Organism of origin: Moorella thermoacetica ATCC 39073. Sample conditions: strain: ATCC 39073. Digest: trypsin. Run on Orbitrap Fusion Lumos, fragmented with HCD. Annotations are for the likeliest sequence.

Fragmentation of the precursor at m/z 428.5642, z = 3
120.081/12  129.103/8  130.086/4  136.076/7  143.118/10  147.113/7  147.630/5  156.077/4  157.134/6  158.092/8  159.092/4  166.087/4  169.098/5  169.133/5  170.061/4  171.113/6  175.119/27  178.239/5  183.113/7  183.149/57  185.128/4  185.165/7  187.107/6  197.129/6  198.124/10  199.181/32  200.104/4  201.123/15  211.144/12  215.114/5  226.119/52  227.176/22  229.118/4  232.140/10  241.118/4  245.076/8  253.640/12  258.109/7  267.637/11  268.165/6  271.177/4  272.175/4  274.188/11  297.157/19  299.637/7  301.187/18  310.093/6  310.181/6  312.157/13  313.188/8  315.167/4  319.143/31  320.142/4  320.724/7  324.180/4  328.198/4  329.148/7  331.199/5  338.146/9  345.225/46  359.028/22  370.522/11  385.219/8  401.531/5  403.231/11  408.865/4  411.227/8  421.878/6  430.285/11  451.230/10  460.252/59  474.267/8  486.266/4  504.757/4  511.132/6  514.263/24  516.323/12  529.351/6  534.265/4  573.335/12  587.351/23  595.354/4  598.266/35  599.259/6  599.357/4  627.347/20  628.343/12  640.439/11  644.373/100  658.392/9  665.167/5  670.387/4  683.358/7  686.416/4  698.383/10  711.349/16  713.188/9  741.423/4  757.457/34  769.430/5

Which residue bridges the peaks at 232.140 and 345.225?
The step is 113.085; leucine or isoleucine (L/I) has residue mass 113.084 and matches it.

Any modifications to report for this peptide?
Yes, specifically oxidation on M5.

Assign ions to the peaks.
175.12 y1; 232.14 y2; 345.23 y3; 460.25 y4; 573.34 y5; 686.42 y6; 338.15 b3; 451.23 b4; 226.12 b4^2; 598.27 b5; 299.64 b5^2; 711.35 b6; 158.09 y1-17; 215.11 y2-17; 328.20 y3-17; 534.27 b5-64; 683.36 a6

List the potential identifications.
AEHLM[+15.9949]LLDLGR (confidence 0.99)